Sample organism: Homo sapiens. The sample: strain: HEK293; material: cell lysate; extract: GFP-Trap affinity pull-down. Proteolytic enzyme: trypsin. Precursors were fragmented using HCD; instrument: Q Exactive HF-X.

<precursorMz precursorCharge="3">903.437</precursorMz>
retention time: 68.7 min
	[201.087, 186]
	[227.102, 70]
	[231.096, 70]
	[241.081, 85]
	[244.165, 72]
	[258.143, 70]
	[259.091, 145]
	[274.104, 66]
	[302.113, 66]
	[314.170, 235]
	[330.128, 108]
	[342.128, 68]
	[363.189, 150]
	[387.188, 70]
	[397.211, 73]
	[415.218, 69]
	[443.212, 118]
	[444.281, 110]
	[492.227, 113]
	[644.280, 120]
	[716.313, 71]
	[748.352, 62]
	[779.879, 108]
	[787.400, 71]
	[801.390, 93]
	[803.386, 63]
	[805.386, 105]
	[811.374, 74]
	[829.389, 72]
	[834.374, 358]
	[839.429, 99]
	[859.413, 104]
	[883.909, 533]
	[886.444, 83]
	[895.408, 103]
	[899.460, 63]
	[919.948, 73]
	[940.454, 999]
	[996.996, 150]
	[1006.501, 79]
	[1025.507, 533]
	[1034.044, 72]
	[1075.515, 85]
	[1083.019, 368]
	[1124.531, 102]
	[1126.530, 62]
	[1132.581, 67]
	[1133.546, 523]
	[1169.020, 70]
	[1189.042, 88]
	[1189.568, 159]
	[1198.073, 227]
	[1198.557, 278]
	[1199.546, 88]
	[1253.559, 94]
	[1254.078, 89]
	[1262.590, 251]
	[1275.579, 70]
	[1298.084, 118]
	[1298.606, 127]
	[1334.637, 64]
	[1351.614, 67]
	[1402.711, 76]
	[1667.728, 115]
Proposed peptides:
- LAEETDGIIVSNDQFRDLAEESEK (confidence 99%)
PTMs: none; Molecular formula: C114H182N30O46; Calculated mass: 2707.2824 Da; Organism: Homo sapiens; Measured neutral mass: 2707.289 Da
Assigned peaks:
mz,ion
940.45,y16++
1025.51,y18++
883.91,y15++
1133.55,y20++
1083.02,y19++
834.37,y14++
1262.59,y22++
314.17,b3
1198.07,y21++
201.09,int AE
1189.57,y21-NH3++
363.19,y3
997.00,y17++
259.09,int EE
1298.08,y23++
443.21,b4
1667.73,y14
492.23,y4
330.13,int AEE
805.39,y7
1124.53,y20-H2O++
1253.56,y22-H2O++
1254.08,y22-NH3++
1189.04,y21-H2O++
241.08,int EE-H2O
886.44,b16-NH3++
811.37,b8-H2O
829.39,b8
716.31,b7
258.14,y2-H2O
387.19,int TDGI
231.10,int ET
415.22,a4
274.10,int TDG
1334.64,y11-NH3